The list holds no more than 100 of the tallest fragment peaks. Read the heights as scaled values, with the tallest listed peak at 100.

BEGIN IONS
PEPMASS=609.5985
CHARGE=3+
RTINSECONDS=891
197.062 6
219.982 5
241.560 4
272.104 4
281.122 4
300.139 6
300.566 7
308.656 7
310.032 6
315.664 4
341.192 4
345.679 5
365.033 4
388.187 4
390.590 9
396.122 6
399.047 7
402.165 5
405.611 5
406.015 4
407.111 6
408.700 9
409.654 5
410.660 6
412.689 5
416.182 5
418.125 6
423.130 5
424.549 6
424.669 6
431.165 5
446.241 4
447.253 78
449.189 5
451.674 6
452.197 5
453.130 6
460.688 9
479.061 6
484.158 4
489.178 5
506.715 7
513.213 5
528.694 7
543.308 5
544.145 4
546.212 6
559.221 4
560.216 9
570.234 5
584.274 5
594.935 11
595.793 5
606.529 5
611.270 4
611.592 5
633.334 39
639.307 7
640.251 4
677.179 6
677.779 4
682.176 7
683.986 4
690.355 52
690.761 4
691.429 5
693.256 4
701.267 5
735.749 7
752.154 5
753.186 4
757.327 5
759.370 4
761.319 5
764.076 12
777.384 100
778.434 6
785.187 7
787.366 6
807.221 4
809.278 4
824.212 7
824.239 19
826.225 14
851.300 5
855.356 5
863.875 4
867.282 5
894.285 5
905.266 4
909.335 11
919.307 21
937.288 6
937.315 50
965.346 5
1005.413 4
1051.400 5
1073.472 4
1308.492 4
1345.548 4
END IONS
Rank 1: EATSVYHDM[Oxidation]SIDSPMK, probability 60%
Precursor neutral mass: 1825.774 Da
Identified fragments: y6 690.355, y6++ 345.679, y7 777.384, b8++ 452.197, y7-H2O 759.370, b10-H2O++ 560.216

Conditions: The biological material was derived from Homo sapiens. Proteins were proteolysed with trypsin. Fragmentation was carried out by CID, with timsTOF Pro as the instrument.